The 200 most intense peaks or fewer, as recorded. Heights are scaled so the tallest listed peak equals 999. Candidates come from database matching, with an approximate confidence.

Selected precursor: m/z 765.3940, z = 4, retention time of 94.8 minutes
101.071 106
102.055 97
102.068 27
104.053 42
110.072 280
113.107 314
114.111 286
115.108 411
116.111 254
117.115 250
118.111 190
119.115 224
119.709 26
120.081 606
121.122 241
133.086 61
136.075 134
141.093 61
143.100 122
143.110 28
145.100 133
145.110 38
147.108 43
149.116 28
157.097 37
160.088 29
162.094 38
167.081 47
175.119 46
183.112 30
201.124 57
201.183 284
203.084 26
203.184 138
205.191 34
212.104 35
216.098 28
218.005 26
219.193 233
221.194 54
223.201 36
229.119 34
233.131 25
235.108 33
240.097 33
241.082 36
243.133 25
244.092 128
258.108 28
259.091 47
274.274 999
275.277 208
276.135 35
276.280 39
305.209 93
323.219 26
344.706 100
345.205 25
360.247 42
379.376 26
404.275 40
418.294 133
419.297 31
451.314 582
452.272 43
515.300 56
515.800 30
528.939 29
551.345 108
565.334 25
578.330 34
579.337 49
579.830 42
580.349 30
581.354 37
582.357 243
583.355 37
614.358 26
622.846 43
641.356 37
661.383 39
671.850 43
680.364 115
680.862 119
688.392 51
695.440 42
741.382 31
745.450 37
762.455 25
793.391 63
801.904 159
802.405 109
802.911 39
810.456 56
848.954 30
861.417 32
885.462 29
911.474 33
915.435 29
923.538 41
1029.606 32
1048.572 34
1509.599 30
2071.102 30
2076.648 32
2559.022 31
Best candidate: [iTRAQ8plex]-FVHLLDQSDQDFQEELDLMK[iTRAQ8plex]
Estimated probability: 0.99
Molecular formula: C122[13C]14H212N32[15N]2O43S
Theoretical neutral mass: 3057.5579 Da
Mass error: -3.6 ppm
Backbone bonds with an ion: 13 of 19
Protein match: Ras GTPase-activating-like protein IQGAP1 (IQGAP1, P46940)
Position in protein: 872-891
Marked peaks: 451.314 -> y1; 582.357 -> y2; 695.440 -> y3; 810.456 -> y4; 923.538 -> y5; 452.272 -> b1; 551.345 -> b2; 688.392 -> b3; 344.706 -> b3^2; 1029.606 -> b6; 515.300 -> b6^2; 579.337 -> b7^2; 622.846 -> b8^2; 680.364 -> b9^2; 801.904 -> b11^2; 565.334 -> y2-17; 671.850 -> b9-17^2; 793.391 -> b11-17^2; 101.071 -> immonium Q; 102.055 -> immonium E; 104.053 -> immonium M; 110.072 -> immonium H; 305.209 -> intact tag; 113.107 -> tag reporter; 114.111 -> tag reporter; 115.108 -> tag reporter; 116.111 -> tag reporter; 117.115 -> tag reporter; 118.111 -> tag reporter; 119.115 -> tag reporter; 121.122 -> tag reporter; 345.205 -> b3^2 13C; 515.800 -> b6^2 13C; 583.355 -> y2 13C; 680.862 -> b9^2 13C; 802.405 -> b11^2 13C; 802.911 -> b11^2 13C2

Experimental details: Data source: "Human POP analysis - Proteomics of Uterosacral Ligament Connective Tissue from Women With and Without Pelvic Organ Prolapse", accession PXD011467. Sampled organism(s): Homo sapiens. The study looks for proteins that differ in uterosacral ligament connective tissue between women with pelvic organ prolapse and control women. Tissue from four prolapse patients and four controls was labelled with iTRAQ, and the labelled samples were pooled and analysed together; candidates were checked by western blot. The sample: material: uterosacral ligament connective tissue. Digestion enzyme: trypsin. Note that the instrument was Q Exactive.